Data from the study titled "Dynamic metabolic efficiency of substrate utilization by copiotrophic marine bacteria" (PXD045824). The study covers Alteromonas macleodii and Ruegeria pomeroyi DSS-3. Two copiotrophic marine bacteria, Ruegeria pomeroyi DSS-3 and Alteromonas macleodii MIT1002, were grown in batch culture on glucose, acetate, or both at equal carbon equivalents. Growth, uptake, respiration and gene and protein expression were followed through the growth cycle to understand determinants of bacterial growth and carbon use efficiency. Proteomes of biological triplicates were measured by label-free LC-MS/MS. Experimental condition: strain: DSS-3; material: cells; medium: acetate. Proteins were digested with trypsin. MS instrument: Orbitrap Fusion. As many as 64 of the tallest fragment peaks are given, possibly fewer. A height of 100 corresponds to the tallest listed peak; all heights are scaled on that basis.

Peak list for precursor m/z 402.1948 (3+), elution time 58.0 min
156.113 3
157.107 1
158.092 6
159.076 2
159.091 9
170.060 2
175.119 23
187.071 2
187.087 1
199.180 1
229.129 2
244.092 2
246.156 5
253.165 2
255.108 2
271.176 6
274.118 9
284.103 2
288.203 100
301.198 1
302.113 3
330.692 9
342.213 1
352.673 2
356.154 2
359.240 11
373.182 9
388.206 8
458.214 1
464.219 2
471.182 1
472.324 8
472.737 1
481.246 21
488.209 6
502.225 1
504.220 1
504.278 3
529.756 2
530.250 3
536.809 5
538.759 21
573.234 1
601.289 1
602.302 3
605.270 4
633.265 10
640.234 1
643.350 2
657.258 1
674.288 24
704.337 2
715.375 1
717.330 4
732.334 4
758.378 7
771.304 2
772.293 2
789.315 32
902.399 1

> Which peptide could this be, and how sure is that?
GADWDRTDLR
Match confidence: confident, 99%

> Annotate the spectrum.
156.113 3 unknown
157.107 1 y1-H2O+
158.092 6 y1-NH3+
159.076 2 int. AD-CO
159.091 9 Imm-W
170.060 2 unknown
175.119 23 y1+
187.071 2 int. AD
187.087 1 unknown
199.180 1 unknown
229.129 2 unknown
244.092 2 b3+
246.156 5 unknown
253.165 2 unknown
255.108 2 unknown
271.176 6 y2-NH3+
274.118 9 int. DW-CO
284.103 2 unknown
288.203 100 y2+
301.198 1 unknown
302.113 3 int. DW
330.692 9 y5++
342.213 1 unknown
352.673 2 unknown
356.154 2 unknown
359.240 11 unknown
373.182 9 int. DRT
388.206 8 y6++
458.214 1 int. WDR
464.219 2 unknown
471.182 1 unknown
472.324 8 unknown
472.737 1 y7-NH3++
481.246 21 y7++
488.209 6 int. DRTD
502.225 1 unknown
504.220 1 unknown
504.278 3 y4+
529.756 2 y8-H2O++
530.250 3 y8-NH3++
536.809 5 unknown
538.759 21 y8++
573.234 1 unknown
601.289 1 unknown
602.302 3 unknown
605.270 4 unknown
633.265 10 unknown
640.234 1 unknown
643.350 2 y5-NH3+
657.258 1 unknown
674.288 24 unknown
704.337 2 unknown
715.375 1 unknown
717.330 4 unknown
732.334 4 unknown
758.378 7 y6-NH3+
771.304 2 unknown
772.293 2 unknown
789.315 32 unknown
902.399 1 unknown

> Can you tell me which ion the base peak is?
For m/z 288.203, the assignment is y2+: the last 2 residues (LR), charge 1+.

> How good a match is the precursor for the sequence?
We calculate m/z 402.1950, so the error is -0.6 ppm.

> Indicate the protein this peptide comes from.
Porin domain-containing protein (SPO2290, Q5LR41, Ruegeria pomeroyi), residues 106 to 115.